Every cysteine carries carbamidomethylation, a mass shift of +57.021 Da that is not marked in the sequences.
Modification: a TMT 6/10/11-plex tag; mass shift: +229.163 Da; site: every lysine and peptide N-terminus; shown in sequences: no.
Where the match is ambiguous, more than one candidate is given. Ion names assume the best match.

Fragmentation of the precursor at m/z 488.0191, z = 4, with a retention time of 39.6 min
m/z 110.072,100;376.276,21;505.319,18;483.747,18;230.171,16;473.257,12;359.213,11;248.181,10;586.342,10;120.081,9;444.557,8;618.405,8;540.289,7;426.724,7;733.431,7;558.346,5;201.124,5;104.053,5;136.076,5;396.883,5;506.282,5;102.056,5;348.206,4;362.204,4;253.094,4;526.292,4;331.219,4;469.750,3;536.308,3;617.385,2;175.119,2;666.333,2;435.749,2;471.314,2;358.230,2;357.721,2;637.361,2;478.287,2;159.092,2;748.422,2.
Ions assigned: y1+ +K at 376.276, y2+ +E at 505.319, y3+ +L at 618.405, y4+ +D at 733.431, y5++ +H at 435.749, b1+ +E at 359.213, b2+ +N at 473.257, b3+ +L at 586.342, b4++ +H at 362.204, b5++ +E at 426.724, b6++ +N at 483.747, b7++ +L at 540.289, b9++ +HD at 666.333, b9+++ at 444.557, a1+ at 331.219, a3+ at 558.346, int HD at 253.094, Imm-E at 102.056, Imm-H at 110.072, intact tag at 230.171
Best candidate: ENLHENLHDLEK
Probability correct: 99%
Other candidates: none found
Formula: C79[13C]8H139N21[15N]2O27; Calculated mass: 1948.0420 Da; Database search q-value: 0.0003; Protein: Paladin (PALD1, A0A669BJ76); Location: 211-222; Measured neutral mass: 1948.047 Da

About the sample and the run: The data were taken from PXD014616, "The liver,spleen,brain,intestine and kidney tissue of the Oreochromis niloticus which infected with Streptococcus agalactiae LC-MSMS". Species sampled: Oreochromis niloticus niloticus. Tissue lysis in urea/SDS, reduction, alkylation, trypsin digestion, TMT labelling, pooling, high-pH reversed-phase fractionation, then nanoLC C18 with Q Exactive MS/MS (m/z 350-1300). Sample details: fraction: 5. Digestion of the proteins employed trypsin. Acquisition: HCD on Q Exactive.